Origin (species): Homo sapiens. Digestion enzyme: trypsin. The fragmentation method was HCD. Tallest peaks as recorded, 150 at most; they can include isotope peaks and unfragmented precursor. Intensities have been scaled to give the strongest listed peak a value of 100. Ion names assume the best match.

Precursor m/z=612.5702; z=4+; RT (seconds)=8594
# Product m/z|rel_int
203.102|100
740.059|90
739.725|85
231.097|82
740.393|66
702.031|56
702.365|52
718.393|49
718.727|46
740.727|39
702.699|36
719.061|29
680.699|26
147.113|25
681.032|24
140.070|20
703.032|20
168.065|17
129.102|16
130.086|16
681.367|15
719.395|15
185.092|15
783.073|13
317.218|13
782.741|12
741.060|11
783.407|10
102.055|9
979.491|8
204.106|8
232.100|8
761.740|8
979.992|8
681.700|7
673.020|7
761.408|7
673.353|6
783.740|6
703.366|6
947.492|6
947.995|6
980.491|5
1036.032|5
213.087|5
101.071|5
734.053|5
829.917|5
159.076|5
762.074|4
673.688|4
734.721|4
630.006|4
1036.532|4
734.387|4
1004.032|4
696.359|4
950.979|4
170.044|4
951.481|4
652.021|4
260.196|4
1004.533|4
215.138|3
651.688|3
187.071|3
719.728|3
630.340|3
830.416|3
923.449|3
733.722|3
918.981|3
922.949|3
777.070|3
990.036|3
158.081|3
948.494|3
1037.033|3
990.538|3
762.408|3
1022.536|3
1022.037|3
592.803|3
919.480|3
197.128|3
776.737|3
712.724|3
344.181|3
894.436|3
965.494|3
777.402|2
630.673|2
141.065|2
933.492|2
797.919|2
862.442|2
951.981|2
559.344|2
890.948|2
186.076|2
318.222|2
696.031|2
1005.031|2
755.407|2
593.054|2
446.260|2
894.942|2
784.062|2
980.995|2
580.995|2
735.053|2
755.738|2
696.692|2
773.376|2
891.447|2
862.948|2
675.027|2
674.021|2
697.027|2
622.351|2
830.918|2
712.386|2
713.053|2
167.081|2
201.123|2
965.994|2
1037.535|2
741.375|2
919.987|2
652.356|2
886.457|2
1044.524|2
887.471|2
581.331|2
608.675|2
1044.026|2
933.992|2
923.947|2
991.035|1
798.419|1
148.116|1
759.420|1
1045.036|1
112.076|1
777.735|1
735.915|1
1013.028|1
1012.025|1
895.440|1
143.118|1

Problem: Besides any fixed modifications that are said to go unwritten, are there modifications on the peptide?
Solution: Yes, it has oxidation on M6.

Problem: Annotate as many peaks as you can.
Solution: 147.113 -> y1, 260.196 -> y2, 317.218 -> y3, 446.260 -> y4, 559.344 -> y5, 759.420 -> y7, 622.351 -> y11++, 735.915 -> y13++, 580.995 -> y15+++, 630.006 -> y16+++, 673.020 -> y17+++, 702.031 -> y18+++, 739.725 -> y19+++, 782.741 -> y20+++, 231.097 -> b2, 344.181 -> b3, 129.102 -> y1-H2O, 130.086 -> y1-NH3, 1044.026 -> y18-NH3++, 213.087 -> b2-H2O, 203.102 -> a2, 159.076 -> EG-CO internal, 187.071 -> EG internal, 201.123 -> IS internal, 101.071 -> imm Q, 102.055 -> imm E, 148.116 -> y1 13C, 204.106 -> a2 13C, 232.100 -> b2 13C, 318.222 -> y3 13C, 581.331 -> y15+++ 13C, 630.340 -> y16+++ 13C, 630.673 -> y16+++ 13C2, 673.353 -> y17+++ 13C, 673.688 -> y17+++ 13C2, 674.021 -> y17+++ 13C3, 702.365 -> y18+++ 13C, 702.699 -> y18+++ 13C2, 703.032 -> y18+++ 13C3, 740.059 -> y19+++ 13C, 740.393 -> y19+++ 13C2, 740.727 -> y19+++ 13C3, 783.073 -> y20+++ 13C, 783.407 -> y20+++ 13C2, 783.740 -> y20+++ 13C3, 1044.524 -> y18-NH3++ 13C

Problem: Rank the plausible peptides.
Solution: TEISEM(ox)NRNISRLQAEIEGLK - 99%

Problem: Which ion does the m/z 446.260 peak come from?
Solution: That's y4 at m/z 446.260, in other words the last 4 residues (EGLK), charge 1+.

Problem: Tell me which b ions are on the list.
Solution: b2 and b3.